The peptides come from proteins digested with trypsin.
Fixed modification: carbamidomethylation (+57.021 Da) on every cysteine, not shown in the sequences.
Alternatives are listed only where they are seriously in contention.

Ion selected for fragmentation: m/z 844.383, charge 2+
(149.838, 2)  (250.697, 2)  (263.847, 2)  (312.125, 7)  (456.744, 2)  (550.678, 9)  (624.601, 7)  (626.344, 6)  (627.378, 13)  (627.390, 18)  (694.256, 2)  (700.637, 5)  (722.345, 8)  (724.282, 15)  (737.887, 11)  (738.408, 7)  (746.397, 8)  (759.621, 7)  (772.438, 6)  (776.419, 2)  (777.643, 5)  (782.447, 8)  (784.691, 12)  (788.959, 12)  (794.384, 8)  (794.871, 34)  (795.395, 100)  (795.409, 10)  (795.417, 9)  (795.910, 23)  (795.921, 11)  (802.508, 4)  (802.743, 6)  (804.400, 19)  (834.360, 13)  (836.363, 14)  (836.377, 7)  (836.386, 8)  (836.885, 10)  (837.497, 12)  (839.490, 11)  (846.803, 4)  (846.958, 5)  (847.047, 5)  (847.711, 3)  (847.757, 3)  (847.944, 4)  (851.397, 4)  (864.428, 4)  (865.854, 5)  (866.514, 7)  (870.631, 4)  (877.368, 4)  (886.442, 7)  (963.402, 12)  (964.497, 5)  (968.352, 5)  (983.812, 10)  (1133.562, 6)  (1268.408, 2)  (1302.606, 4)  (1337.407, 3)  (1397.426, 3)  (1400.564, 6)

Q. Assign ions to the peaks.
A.
627.378,y5
794.384,y6 +S[Phospho]
851.397,y7 +G
964.497,y8 +I
724.282,b5
1400.564,b11
834.360,y7-NH3
866.514,y8-H3PO4
737.887,y12-H3PO4++
877.368,b7-NH3
963.402,b8-H3PO4
1302.606,b11-H3PO4
795.395,parent-H3PO4++

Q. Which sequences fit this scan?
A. DRS[Phospho]WVIGS[Phospho]PEILR
Posterior probability: 99%

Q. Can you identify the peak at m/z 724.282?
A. For m/z 724.282, the assignment is b5: the first 5 residues (DRSWV), charge 1+.

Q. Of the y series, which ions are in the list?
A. y5, y6, y7 and y8.